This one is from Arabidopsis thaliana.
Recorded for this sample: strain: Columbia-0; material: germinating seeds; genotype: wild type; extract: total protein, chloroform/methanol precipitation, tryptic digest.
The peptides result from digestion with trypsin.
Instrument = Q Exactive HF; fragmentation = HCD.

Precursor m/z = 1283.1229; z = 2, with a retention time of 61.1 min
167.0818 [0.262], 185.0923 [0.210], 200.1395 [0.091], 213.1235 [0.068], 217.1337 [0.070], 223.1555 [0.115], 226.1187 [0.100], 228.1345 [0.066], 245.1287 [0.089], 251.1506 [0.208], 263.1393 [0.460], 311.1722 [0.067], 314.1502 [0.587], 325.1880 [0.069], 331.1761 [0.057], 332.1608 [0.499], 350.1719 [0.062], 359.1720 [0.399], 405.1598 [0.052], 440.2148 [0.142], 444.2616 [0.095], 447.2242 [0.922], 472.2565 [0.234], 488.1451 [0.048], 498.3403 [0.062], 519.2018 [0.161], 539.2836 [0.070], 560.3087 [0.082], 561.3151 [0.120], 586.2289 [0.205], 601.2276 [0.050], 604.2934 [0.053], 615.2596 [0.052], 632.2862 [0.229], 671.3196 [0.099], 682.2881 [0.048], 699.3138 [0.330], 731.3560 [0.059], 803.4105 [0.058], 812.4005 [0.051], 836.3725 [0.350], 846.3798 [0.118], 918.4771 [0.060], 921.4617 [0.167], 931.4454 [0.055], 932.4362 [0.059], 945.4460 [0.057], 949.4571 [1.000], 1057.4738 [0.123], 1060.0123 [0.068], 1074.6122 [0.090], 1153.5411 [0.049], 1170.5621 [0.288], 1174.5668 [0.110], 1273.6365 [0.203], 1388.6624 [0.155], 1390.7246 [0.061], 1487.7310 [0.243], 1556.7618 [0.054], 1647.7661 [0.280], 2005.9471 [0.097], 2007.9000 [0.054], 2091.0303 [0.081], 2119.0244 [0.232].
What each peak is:
* 949.4571 = b8
* 447.2242 = y4
* 332.1608 = y3-H2O
* 263.1393 = y2
* 359.1720 = internal-PFN
* 836.3725 = b7
* 699.3138 = internal-PNVC[+57.0215]DI
* 1647.7661 = b14
* 167.0818 = internal-PS-H2O
* 1487.7310 = b13
* 472.2565 = internal-PFNI
* 2119.0244 = b18
* 185.0923 = internal-PS
* 251.1506 = b2
* 586.2289 = internal-PNVC[+57.0215]D
* 1273.6365 = b11
* 921.4617 = a8
* 519.2018 = internal-C[+57.0215]PFN
* 1388.6624 = b12
* 440.2148 = internal-PQVD
* 561.3151 = b5
* 223.1555 = a2
* 1174.5668 = b10
* 226.1187 = internal-PQ
* 200.1395 = internal-QV-CO
* 245.1287 = y2-H2O
* 560.3087 = y5
* 2091.0303 = a18
* 539.2836 = internal-PQVDV
* 325.1880 = internal-LPN
* 1060.0123 = b18 2+
* 311.1722 = internal-PNV
* 228.1345 = internal-QV
* 350.1719 = y3
* 918.4771 = y8
* 932.4362 = b8-NH3
* 803.4105 = y7-H2O
* 931.4454 = b8-H2O
* 405.1598 = internal-C[+57.0215]PF
First choice: HLPNVC[+57.0215]DIPQVDVC[+57.0215]PFNIPSFP
Estimated confidence: high, 99%
Theoretical neutral mass: 2564.2192 Da
Mass error: +4.7 ppm
Cleavages seen: 13 of 21
Observed mass: 2564.231 Da
Specificity: one end was not made by the enzyme
Order taken from the database: H1-L2, P3-V5, C6-D7, P9-Q10, P15-N17, F21-P22